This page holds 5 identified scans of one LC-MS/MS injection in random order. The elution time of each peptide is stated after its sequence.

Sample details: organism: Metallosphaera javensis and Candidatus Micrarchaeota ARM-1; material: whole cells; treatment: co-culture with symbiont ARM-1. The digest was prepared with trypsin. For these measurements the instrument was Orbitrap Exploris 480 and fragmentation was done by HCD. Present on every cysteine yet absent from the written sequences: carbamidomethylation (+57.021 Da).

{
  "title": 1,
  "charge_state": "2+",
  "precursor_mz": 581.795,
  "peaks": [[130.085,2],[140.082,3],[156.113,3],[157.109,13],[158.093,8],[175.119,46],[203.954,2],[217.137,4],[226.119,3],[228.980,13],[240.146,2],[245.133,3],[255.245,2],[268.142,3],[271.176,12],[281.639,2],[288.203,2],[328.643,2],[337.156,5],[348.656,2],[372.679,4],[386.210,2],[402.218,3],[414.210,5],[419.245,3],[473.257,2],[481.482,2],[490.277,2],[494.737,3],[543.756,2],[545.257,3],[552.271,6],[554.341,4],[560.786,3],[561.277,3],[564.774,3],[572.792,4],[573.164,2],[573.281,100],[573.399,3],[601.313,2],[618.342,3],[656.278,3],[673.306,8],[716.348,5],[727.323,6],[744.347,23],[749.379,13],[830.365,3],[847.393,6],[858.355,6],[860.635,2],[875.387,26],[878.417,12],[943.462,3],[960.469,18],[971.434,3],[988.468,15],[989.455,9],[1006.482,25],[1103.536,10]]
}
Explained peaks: y1 +R = 175.12; y2 +I = 288.20; y3 +M = 419.25; y4 +A = 490.28; y5 +Q = 618.34; y6 +M = 749.38; y7 +E = 878.42; y8 +Q = 1006.48; b3 +RQE = 414.21; b4 +M = 545.26; b5 +Q = 673.31; b5^2 = 337.16; b6 +A = 744.35; b6^2 = 372.68; b7 +M = 875.39; b8 +I = 988.47; b8^2 = 494.74; y1-H2O = 157.11; y1-NH3 = 158.09; y2-NH3 = 271.18; y3-NH3 = 402.22; y4-NH3 = 473.26; y5-NH3 = 601.31; y8-NH3 = 989.46; b2-NH3 = 268.14; b5-NH3 = 656.28; b5-NH3^2 = 328.64; b6-NH3 = 727.32; b7-NH3 = 858.36; b8-NH3 = 971.43; a3 = 386.21; a6 = 716.35; a7 = 847.39; parent-H2O^2 = 572.79; parent-NH3^2 = 573.28; int. MI-CO = 217.14; int. MI = 245.13
Putative peptide: RQEMQAMIR
How sure: 99%
Elution time: 22.8 minutes

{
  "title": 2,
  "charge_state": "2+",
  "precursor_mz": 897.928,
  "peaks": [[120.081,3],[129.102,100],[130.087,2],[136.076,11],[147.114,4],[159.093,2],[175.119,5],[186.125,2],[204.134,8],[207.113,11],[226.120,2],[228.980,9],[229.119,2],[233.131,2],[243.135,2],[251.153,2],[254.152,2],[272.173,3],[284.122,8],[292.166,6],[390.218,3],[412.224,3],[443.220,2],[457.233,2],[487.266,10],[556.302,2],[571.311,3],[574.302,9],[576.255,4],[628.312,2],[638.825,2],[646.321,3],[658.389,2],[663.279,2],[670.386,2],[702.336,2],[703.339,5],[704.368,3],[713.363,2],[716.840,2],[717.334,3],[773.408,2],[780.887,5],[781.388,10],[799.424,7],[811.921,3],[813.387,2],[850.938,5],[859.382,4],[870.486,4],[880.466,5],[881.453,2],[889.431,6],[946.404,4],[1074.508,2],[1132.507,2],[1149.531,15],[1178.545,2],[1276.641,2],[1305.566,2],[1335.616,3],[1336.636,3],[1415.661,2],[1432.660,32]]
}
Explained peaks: y1 +K = 147.11; y2 +G = 204.13; y3 +W = 390.22; y4 +P = 487.27; y5 +S = 574.30; y6 +E = 703.34; y7 +W = 889.43; y9 +PY = 1149.53; y11 +GE = 1335.62; y12 +P = 1432.66; y12^2 = 716.84; y13^2 +K = 780.89; b6 = 646.32; y1-H2O = 129.10; y1-NH3 = 130.09; y2-H2O = 186.13; y5-H2O = 556.30; y9-NH3 = 1132.51; y12-NH3 = 1415.66; b6-H2O = 628.31; b9-H2O = 1074.51; a2 = 207.11; int. KPGE = 412.22; int. PYWES = 663.28; Y immonium = 136.08; W immonium = 159.09
Putative peptide: AYKPGEPYWESPWGK
How sure: 99%
Elution time: 45.8 minutes

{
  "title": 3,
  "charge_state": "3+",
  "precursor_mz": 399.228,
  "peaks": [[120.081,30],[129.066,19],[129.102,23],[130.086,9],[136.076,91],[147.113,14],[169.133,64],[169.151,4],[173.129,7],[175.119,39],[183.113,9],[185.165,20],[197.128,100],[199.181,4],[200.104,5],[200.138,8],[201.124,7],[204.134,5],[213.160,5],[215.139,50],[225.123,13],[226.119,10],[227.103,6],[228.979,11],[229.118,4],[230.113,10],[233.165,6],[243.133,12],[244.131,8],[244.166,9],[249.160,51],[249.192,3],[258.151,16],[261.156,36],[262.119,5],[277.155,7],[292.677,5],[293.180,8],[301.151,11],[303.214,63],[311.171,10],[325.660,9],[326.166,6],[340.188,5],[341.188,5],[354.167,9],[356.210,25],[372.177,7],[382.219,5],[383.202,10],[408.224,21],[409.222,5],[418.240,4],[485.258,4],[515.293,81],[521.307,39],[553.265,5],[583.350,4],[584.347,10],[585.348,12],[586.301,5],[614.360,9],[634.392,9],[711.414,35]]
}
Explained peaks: y1 +R = 175.12; y2 +K = 303.21; y3 +D = 418.24; y4 +P = 515.29; y4^2 = 258.15; y5 +V = 614.36; y6 +P = 711.41; y6^2 = 356.21; b2 +EI = 243.13; b3 +E = 372.18; b4 +I = 485.26; b2-H2O = 225.12; b3-H2O = 354.17; a2 = 215.14; int. EIP = 340.19
Putative peptide: EIEIPVPDKR
How sure: 99%
Elution time: 35.7 minutes

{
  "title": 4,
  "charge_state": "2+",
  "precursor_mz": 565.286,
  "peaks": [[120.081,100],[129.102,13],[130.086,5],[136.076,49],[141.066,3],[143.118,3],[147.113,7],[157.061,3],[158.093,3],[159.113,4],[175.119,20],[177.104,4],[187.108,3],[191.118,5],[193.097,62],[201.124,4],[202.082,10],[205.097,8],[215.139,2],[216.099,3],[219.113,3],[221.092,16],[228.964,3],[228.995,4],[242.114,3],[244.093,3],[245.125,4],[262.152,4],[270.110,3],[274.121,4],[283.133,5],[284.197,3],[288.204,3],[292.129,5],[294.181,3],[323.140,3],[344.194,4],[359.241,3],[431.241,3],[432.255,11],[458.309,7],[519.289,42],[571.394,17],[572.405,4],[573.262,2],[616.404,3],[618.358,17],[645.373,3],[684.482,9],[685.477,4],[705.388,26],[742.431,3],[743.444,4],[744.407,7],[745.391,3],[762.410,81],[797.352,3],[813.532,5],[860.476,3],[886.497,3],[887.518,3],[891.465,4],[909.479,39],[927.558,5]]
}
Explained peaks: y1 +R = 175.12; y2 +S = 262.15; y4 +GL = 432.26; y5 +S = 519.29; y6 +V = 618.36; y7 +S = 705.39; y8 +G = 762.41; y9 +F = 909.48; b2 +GY = 221.09; y1-NH3 = 158.09; y2-NH3 = 245.13; y7-H2O^2 = 344.19; y8-H2O = 744.41; y8-NH3 = 745.39; y9-H2O = 891.47; a2 = 193.10; int. SV-CO = 159.11; int. FG-CO = 177.10; int. SV = 187.11; int. LS = 201.12; int. FG = 205.10; int. FGS-H2O = 274.12; int. FGS = 292.13; F immonium = 120.08; Y immonium = 136.08
Putative peptide: GYFGSVSGLSR
How sure: 99%
Elution time: 41.9 minutes

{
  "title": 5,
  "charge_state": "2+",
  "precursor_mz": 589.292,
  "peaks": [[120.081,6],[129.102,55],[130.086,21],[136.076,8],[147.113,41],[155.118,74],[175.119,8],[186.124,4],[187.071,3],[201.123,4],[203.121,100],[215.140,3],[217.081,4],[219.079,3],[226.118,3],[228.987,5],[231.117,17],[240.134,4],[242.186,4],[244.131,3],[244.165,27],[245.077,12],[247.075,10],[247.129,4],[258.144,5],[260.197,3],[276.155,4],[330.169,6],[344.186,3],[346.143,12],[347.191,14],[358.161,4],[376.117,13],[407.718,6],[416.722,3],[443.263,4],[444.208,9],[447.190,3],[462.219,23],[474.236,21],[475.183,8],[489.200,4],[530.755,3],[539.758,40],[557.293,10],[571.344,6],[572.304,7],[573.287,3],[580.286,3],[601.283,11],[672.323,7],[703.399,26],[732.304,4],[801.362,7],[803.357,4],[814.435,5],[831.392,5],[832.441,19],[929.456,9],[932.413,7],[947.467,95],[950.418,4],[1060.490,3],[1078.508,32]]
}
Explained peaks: y1 +K = 147.11; y2 +E = 276.16; y3 +A = 347.19; y4 +D = 462.22; y6 +IK = 703.40; y7 +E = 832.44; y7^2 = 416.72; y8 +D = 947.47; y8^2 = 474.24; y9 +M = 1078.51; y9^2 = 539.76; b2 +VM = 231.12; b3 +D = 346.14; b4 +E = 475.18; b7 +IKD = 831.39; y1-H2O = 129.10; y1-NH3 = 130.09; y2-H2O = 258.14; y3-NH3 = 330.17; y4-H2O = 444.21; y5-H2O = 572.30; y5-NH3 = 573.29; y7-H2O = 814.44; y7-H2O^2 = 407.72; y8-H2O = 929.46; y9-H2O = 1060.49; y9-H2O^2 = 530.76; a2 = 203.12; a4 = 447.19; parent-H2O^2 = 580.29; int. DA = 187.07; int. DE-CO = 217.08; int. MD-CO = 219.08; int. IK = 242.19; int. KD = 244.13; int. DE = 245.08; int. MD = 247.08; int. DEI = 358.16; int. MDE = 376.12; int. MDEI = 489.20
Putative peptide: VMDEIKDAEK
How sure: 99%
Elution time: 23.2 minutes